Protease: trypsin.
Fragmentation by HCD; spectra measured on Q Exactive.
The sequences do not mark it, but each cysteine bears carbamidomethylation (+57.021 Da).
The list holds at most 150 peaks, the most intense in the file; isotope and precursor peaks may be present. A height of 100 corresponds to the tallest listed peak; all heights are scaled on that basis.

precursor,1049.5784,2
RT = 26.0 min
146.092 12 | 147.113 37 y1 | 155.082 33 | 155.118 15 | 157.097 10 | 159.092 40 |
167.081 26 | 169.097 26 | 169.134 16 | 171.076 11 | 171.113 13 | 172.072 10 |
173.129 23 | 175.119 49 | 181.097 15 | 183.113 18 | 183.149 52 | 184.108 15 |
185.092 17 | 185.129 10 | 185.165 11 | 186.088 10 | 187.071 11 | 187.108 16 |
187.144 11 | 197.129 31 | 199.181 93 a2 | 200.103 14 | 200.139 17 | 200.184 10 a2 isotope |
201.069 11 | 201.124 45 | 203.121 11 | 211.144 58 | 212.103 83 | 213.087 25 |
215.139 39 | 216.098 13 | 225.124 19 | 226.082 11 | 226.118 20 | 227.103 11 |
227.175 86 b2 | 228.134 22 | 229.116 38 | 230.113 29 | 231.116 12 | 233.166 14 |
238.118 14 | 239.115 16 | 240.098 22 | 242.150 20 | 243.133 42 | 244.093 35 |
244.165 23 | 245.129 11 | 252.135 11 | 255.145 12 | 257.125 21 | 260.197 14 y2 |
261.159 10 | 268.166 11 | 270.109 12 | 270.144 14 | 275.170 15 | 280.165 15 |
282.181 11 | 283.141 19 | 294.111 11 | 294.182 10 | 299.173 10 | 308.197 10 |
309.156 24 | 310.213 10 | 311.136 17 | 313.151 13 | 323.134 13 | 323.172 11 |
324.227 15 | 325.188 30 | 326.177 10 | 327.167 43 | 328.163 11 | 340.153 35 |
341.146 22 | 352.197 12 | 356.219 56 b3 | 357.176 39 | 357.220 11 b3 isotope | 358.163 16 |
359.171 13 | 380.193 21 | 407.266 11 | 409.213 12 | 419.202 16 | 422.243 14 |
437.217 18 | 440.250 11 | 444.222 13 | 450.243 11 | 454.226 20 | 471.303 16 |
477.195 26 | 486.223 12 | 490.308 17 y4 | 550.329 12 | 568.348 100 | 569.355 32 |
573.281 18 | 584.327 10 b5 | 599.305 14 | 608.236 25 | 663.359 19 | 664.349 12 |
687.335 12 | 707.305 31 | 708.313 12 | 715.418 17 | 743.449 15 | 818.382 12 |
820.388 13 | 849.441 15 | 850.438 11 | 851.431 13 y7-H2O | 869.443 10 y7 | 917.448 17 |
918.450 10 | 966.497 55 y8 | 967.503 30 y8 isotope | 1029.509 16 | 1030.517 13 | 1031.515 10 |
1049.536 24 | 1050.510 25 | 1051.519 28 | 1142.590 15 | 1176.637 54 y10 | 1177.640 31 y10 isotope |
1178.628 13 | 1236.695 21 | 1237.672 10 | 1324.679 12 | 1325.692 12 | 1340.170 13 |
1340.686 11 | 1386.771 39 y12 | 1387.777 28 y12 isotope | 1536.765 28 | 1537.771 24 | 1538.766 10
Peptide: LIELDQPLPLPSYEMVLK
Confidence: highly likely, 90%
Molecular formula: C98H160N20O28S
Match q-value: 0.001
Order not fixed by the main ion series: L4-D5, P7-L8, P9-L10, S12-E14, M15-V16